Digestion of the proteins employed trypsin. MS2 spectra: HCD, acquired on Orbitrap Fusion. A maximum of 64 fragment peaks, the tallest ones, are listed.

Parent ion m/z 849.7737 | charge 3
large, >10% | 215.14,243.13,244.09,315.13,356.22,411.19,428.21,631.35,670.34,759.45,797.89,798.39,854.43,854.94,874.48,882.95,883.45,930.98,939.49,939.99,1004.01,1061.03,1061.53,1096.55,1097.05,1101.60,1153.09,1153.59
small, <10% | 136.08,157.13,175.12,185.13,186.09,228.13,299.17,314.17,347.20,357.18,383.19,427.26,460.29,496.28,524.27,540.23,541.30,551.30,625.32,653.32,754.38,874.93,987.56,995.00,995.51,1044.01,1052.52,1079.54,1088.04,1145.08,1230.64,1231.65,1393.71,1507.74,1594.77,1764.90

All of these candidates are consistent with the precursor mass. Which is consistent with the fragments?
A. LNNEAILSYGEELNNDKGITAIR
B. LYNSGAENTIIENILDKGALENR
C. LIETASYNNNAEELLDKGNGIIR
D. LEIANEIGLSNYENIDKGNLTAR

Select D (LEIANEIGLSNYENIDKGNLTAR). Number of matched b and y ions: 6 for A, 1 for B, 3 for C and 28 for D.

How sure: near certain, 99%
Peak assignments:
imm(Y)	136.08
int IA-CO	157.13
y1	175.12
int IA	185.13
int AN	186.09
a2	215.14
int NI	228.13
b2	243.13
int NE	244.09
int IAN	299.17
int EIA	314.17
int ANE	315.13
y3	347.20
b3	356.22
int NEI	357.18
b4	427.26
int EIAN	428.21
y4	460.29
b5-NH3	524.27
b5	541.30
y10++	551.30
y6	631.35
b6-NH3	653.32
b6	670.34
y13++	754.38
y7	759.45
y14++	797.89
y14++ M+1	798.39
y15++	854.43
y8	874.48
y16++	882.95
y16++ M+1	883.45
y17-NH3++	930.98
y17++	939.49
y17++ M+1	939.99
y9	987.56
y18-H2O++	995.00
y18-H2O++ M+1	995.51
y18++	1004.01
y19-NH3++	1052.52
y19++	1061.03
y19++ M+1	1061.53
y20-NH3++	1088.04
y20++	1096.55
y20++ M+1	1097.05
y10	1101.60
y21++	1153.09
y21++ M+1	1153.59
y11	1230.64
y11 M+1	1231.65
y12	1393.71
y13	1507.74
y14	1594.77
y16	1764.90